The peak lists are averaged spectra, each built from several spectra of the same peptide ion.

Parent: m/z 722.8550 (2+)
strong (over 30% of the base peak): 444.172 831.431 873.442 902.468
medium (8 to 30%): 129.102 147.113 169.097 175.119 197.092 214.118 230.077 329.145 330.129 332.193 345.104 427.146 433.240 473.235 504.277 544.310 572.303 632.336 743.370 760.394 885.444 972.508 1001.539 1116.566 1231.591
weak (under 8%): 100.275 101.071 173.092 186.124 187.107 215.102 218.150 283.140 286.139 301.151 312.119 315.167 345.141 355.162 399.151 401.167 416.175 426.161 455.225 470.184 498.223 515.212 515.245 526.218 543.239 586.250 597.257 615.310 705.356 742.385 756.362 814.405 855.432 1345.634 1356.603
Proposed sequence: VNN(deam)DVAAQQATNAK - leaning, 75% / VNDDVAAQQATNAK - doubtful, 25%
Peak assignments, assuming the first: [(147.113, "y1"), (218.150, "y2"), (332.193, "y3"), (433.240, "y4"), (504.277, "y5"), (632.336, "y6"), (760.394, "y7"), (831.431, "y8"), (902.468, "y9"), (1001.539, "y10"), (1116.566, "y11"), (1231.591, "y12"), (1345.634, "y13"), (214.118, "b2"), (329.145, "b3"), (444.172, "b4"), (543.239, "b5"), (129.102, "y1-H2O"), (315.167, "y3-NH3"), (615.310, "y6-NH3"), (742.385, "y7-H2O"), (743.370, "y7-NH3"), (814.405, "y8-NH3"), (885.444, "y9-NH3"), (197.092, "b2-NH3"), (312.119, "b3-NH3"), (426.161, "b4-H2O"), (427.146, "b4-NH3"), (526.218, "b5-NH3"), (597.257, "b6-NH3"), (186.124, "a2"), (301.151, "a3"), (416.175, "a4"), (515.245, "a5"), (173.092, "internal-AT"), (187.107, "internal-DV-CO"), (215.102, "internal-DV"), (230.077, "internal-NN(deam)"), (286.139, "internal-DVA"), (330.129, "internal-N(deam)DV"), (345.104, "internal-NN(deam)D"), (401.167, "internal-N(deam)DVA"), (101.071, "Q immonium")]

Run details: Sample: Escherichia coli. Fragmentation | HCD.